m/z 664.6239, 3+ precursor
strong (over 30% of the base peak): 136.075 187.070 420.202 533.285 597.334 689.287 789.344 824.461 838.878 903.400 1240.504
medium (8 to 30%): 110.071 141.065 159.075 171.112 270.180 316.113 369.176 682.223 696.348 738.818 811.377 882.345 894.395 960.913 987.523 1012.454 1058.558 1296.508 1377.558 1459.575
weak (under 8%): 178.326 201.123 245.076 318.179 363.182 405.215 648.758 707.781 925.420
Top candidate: ADEVTVHC(nem)SNDYLGMGR
Confidence in the match: confident
Modifications: N-ethylmaleimide on C8 | Matched intensity: 75% | Backbone bonds with an ion: 14 of 16 | Precursor neutral mass: 1990.850 Da
Annotated peaks: 110.071 is Imm-H, 136.075 is Imm-Y, 159.075 is a2, 187.070 is b2, 201.123 is int VT, 245.076 is int DE, 316.113 is b3, 363.182 is y3, 420.202 is y4, 533.285 is y5, 648.758 is b11^2, 689.287 is y11^2, 696.348 is y6, 738.818 is y12^2, 789.344 is y13^2, 811.377 is y7, 838.878 is y14^2, 894.395 is y15-18^2, 903.400 is y15^2, 925.420 is y8, 960.913 is y16^2, 1012.454 is y9, 1240.504 is y10, 1296.508 is b11, 1377.558 is y11, 1459.575 is b12
Looks chimeric with: VAVAYGGLPPEVR, charge 2, m/z 664.37; its peaks: 171.112 is b2, 270.180 is b3, 597.334 is y5, 824.461 is y8, 987.523 is y9, 1058.558 is y10

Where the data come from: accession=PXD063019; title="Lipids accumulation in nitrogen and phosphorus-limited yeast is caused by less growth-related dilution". Organisms in this study: Yarrowia lipolytica and Rhodotorula toruloides. Sample conditions: strain: IFO0880; material: cells; method: label-free data-dependent acquisition, Orbitrap Fusion Lumos. Protease for the digest: trypsin. Fragmentation | HCD.